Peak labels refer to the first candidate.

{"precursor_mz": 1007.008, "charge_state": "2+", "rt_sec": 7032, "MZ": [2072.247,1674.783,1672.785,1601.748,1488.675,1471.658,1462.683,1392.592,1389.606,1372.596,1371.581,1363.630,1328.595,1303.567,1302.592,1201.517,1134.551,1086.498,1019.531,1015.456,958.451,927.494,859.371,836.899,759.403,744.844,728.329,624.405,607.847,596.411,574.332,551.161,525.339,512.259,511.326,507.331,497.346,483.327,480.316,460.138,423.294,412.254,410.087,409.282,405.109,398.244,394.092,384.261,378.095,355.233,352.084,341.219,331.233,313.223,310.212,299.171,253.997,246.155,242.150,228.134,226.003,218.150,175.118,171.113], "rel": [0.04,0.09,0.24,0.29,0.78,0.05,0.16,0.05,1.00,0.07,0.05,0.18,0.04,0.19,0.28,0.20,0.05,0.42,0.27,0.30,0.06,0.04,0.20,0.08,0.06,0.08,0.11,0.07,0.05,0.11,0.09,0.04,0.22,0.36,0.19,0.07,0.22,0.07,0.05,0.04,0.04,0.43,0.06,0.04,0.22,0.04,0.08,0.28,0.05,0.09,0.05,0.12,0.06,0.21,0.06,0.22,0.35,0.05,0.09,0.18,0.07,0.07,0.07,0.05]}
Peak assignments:
175.118 y1
246.155 y2
512.259 y4
728.329 y6
859.371 y7
958.451 y8
1015.456 y9
1086.498 y10
1201.517 y11
1302.592 y12
1389.606 y13
1488.675 y14
744.844 y14(2+)
1601.748 y15
1672.785 y16
836.899 y16(2+)
171.113 b2
228.134 b3
341.219 b4
412.254 b5
525.339 b6
624.405 b7
1371.581 y13-H2O
1372.596 y13-NH3
1471.658 y14-NH3
507.331 b6-H2O
313.223 a4
384.261 a5
497.346 a6
596.411 a7
242.150 internal GIA
355.233 internal LGIA
Shortlist:
#1 GLGIAIVSTDAGVMTDHEAR (0.99)
Intensity explained: 69%; Protein match: Small ribosomal subunit protein uS8 (rpsH, O67566); Location: 136-155; Observed mass: 2012.001 Da

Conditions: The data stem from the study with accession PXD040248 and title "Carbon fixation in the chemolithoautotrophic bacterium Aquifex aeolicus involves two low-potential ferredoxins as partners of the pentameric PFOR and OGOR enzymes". The sample originates from Aquifex aeolicus. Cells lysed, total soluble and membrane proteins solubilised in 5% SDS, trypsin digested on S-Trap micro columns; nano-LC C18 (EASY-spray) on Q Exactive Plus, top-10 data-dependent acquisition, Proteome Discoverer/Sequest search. Recorded for this sample: strain: VF5; material: cells; medium: SME mineral medium with thiosulfate under H2/CO2; time: late exponential phase; extract: total protein extract (5% SDS), S-Trap digestion. Protease used: trypsin. Tandem mass spectra were obtained by HCD.